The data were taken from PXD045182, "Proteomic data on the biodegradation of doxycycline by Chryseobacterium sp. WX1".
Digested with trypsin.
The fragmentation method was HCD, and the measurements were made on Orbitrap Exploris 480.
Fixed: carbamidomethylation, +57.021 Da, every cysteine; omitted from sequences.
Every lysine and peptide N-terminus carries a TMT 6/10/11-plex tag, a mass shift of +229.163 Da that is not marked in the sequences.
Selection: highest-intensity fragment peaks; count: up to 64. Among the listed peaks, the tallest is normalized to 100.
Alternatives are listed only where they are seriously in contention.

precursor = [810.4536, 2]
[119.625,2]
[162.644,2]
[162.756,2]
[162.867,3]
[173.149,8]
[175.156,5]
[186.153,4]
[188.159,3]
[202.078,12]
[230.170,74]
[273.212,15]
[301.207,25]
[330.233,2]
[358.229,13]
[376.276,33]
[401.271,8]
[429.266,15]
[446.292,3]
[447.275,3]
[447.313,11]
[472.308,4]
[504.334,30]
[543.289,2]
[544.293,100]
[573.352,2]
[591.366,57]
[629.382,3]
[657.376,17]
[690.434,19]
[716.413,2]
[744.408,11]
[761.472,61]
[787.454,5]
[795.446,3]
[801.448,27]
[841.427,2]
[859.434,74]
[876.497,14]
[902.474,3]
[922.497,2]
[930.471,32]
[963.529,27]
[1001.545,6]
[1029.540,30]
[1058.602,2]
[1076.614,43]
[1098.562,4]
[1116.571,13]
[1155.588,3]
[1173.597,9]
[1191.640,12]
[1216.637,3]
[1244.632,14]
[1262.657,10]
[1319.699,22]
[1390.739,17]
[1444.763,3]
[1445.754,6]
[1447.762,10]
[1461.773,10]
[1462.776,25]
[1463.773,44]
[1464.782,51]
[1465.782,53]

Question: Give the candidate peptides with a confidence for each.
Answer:
* AGADLSN(deam)AVSGAK (prob. 99%)

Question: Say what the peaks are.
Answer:
* 376.276 = y1
* 447.313 = y2
* 504.334 = y3
* 591.366 = y4
* 690.434 = y5
* 761.472 = y6
* 876.497 = y7
* 963.529 = y8
* 1076.614 = y9
* 1191.640 = y10
* 1319.699 = y12
* 301.207 = b1
* 358.229 = b2
* 429.266 = b3
* 544.293 = b4
* 657.376 = b5
* 744.408 = b6
* 859.434 = b7
* 930.471 = b8
* 1029.540 = b9
* 1116.571 = b10
* 1173.597 = b11
* 1244.632 = b12
* 573.352 = y4-H2O
* 1058.602 = y9-H2O
* 841.427 = b7-H2O
* 1098.562 = b10-H2O
* 1155.588 = b11-H2O
* 273.212 = a1
* 330.233 = a2
* 401.271 = a3
* 629.382 = a5
* 716.413 = a6
* 902.474 = a8
* 1001.545 = a9
* 1216.637 = a12
* 801.448 = p-H2O++
* 230.170 = tag ion